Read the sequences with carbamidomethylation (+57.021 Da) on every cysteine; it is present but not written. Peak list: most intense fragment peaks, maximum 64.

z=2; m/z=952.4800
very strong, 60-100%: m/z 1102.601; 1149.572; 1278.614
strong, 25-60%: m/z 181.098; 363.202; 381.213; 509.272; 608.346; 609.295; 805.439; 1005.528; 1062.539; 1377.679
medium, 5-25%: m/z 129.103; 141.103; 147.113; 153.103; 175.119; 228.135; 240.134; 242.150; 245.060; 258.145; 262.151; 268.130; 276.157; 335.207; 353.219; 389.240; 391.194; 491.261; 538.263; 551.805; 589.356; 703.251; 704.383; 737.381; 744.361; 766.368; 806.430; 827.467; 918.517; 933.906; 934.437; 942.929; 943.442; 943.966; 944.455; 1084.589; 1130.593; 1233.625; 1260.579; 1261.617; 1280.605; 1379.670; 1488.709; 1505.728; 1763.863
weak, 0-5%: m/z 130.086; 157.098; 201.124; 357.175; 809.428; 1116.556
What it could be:
1. [Acetyl]-VGSIQVESGPWLAFESR (confidence 0.99)
Modified residues: acetylation on the N-terminus
Elemental formula: C86H130N22O27
Theoretical neutral mass: 1902.9476 Da
Backbone bonds with an ion: 10 of 16
Species: Homo sapiens
Measured neutral mass: 1902.945 Da
Ions assigned:
  1278.614 y11
  1149.572 y10
  381.213 b4-18
  1062.539 y9
  1377.679 y12
  509.272 b5-18
  609.295 y5
  181.098 b2-18
  608.346 b6-18
  538.263 y4
  262.151 y2
  268.130 b3-18
  258.145 a3
  391.194 y3
  1505.728 y13
  242.150 internal-IQ
  744.361 y13-18(2+)
  737.381 b7-18
  943.966 p-17(2+)
  175.119 y1
  1488.709 y13-17
  228.135 internal-QV
  201.124 internal-SI
  357.175 internal-QVE

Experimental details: This sample is of Homo sapiens origin. Proteolysis: trypsin. The fragmentation method was HCD.